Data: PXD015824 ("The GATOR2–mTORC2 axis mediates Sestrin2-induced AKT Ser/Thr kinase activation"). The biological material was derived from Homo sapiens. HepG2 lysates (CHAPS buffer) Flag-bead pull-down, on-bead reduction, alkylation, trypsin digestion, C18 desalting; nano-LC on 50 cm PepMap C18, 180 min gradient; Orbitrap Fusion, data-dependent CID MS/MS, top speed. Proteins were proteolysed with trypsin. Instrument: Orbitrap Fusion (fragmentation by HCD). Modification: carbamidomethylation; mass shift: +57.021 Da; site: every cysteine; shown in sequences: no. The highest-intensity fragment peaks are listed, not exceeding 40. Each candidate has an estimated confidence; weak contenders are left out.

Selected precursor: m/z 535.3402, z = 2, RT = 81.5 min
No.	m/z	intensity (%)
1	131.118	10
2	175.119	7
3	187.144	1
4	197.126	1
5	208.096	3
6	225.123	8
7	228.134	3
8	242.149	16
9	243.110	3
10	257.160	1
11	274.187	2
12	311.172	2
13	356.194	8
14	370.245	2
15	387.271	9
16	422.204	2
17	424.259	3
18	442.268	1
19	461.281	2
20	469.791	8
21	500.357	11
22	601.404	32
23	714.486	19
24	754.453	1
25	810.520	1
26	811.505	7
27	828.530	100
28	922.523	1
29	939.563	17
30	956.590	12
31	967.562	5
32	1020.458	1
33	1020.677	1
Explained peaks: y1 +R 175.119 | y2 +V 274.187 | y3 +L 387.271 | y4 +I 500.357 | y5 +T 601.404 | y6 +L 714.486 | y7 +N 828.530 | y8 +Q 956.590 | b2 +IQ 242.149 | b3 +N 356.194 | y2-NH3 257.160 | y3-NH3 370.245 | y7-H2O 810.520 | y7-NH3 811.505 | y8-NH3 939.563 | y8-H2O 2+ 469.791 | b2-NH3 225.123 | NL internal 228.134 | QN internal 243.110 | NLTI internal 442.268
Peptide: IQNLTILVR, probability 99%
Mods: none | Backbone bonds with an ion: 8 of 8 | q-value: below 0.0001 | Measured neutral mass: 1068.666 Da